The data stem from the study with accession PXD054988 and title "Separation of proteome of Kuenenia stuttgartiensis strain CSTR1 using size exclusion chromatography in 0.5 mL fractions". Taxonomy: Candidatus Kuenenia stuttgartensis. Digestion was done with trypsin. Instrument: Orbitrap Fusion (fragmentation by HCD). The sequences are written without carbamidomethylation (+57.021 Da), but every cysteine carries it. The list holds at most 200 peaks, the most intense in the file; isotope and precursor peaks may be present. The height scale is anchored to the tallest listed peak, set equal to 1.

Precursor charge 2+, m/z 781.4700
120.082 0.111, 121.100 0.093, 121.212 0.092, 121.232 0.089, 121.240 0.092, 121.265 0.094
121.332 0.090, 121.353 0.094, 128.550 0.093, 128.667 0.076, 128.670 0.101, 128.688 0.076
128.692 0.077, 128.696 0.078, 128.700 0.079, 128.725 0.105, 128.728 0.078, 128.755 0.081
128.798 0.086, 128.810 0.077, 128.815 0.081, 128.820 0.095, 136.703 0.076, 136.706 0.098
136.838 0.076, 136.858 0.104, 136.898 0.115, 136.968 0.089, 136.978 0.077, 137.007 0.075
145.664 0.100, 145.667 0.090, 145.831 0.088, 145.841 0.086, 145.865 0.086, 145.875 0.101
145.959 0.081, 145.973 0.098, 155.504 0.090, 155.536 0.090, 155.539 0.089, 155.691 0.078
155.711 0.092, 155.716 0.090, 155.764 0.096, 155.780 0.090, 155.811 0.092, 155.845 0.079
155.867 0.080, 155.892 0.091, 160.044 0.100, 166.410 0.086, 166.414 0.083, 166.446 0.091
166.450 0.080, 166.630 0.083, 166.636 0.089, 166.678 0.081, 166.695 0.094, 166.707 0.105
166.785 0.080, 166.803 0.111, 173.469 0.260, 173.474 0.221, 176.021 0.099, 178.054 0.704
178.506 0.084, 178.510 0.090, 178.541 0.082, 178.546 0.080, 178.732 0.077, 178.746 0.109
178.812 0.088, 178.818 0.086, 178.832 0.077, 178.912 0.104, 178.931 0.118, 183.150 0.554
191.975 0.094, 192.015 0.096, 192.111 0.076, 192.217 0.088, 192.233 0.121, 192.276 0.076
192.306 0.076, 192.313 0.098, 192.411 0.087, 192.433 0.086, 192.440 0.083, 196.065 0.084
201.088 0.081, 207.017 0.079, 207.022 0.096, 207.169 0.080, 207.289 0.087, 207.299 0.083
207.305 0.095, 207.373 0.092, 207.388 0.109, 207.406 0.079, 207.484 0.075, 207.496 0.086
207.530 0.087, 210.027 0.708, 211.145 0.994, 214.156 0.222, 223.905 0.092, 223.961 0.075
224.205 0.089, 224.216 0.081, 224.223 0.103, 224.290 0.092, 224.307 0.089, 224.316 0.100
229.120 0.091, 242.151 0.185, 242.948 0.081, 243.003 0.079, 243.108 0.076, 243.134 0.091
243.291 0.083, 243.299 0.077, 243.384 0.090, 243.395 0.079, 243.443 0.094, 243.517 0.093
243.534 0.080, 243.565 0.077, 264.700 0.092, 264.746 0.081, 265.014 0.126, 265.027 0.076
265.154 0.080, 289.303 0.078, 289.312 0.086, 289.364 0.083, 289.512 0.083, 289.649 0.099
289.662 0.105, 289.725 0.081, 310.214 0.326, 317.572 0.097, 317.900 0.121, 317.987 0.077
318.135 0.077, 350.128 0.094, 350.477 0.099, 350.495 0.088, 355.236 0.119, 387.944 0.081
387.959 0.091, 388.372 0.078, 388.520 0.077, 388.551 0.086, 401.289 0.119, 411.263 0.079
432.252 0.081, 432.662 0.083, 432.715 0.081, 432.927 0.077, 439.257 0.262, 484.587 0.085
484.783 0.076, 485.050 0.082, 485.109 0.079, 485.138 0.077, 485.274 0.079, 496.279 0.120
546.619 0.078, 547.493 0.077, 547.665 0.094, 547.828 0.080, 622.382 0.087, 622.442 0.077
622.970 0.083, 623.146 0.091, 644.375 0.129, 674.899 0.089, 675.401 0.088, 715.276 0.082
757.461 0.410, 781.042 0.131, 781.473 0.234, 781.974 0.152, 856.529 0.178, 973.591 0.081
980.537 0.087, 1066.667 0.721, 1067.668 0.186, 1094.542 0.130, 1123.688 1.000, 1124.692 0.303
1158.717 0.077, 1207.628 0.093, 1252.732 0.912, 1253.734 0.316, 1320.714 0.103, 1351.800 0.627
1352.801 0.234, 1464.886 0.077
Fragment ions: 401.289 y3 +ILR | 644.375 y5 +QD | 757.461 y6 +L | 856.529 y7 +V | 1066.667 y9 +PL | 1123.688 y10 +G | 1252.732 y11 +E | 1351.800 y12 +V | 1464.886 y13 +L | 211.145 b2 +PL | 310.214 b3 +V | 439.257 b4 +E | 496.279 b5 +G | 183.150 a2 | 411.263 a4 | 781.473 precursor++ | 781.974 precursor++ isotope | 1067.668 y9 isotope | 1124.692 y10 isotope | 1253.734 y11 isotope | 1352.801 y12 isotope
Best candidate: PLVEGPLVLQDILR
Match confidence: 99%
Competing matches: none
PTMs: none; Monoisotopic mass: 1560.9239 Da; Precursor error: +1.0 ppm; Matched intensity: 31%; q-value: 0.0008; Protein match: DNA-directed RNA polymerase subunit beta' (rpoC, Q1Q127); Precursor neutral mass: 1560.925 Da; Stretches of unproven order: P6-L7, Q10-D11, I12-R14